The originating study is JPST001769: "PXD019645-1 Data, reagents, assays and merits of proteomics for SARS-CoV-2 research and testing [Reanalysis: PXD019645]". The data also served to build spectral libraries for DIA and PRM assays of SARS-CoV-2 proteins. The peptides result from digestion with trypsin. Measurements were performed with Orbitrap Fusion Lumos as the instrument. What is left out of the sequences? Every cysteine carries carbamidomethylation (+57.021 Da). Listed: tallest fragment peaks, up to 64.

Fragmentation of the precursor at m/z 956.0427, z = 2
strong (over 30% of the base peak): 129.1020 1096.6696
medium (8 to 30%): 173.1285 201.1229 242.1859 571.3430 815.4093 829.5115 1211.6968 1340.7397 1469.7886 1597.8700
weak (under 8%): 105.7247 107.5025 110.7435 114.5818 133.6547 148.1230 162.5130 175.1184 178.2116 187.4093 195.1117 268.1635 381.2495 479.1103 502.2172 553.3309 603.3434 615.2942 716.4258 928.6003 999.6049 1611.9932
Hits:
#1 SLLKEEDPAVLISEVLR (99%)
Elemental formula: C85H147N21O28 | Theoretical neutral mass: 1910.0724 Da | Mass error: -0.8 ppm | Matched intensity: 75% | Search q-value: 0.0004 | Precursor neutral mass: 1910.071 Da | Order not fixed by the main ion series: S1-L2, P8-V10, S13-L16
Peaks accounted for: 175.1184 y1, 603.3434 y5, 716.4258 y6, 829.5115 y7, 1096.6696 y10, 1211.6968 y11, 1340.7397 y12, 1469.7886 y13, 1597.8700 y14, 201.1229 b2, 571.3430 b5, 815.4093 b7, 553.3309 b5-H2O, 173.1285 a2, 242.1859 int LK, 268.1635 int PAV, 381.2495 int PAVL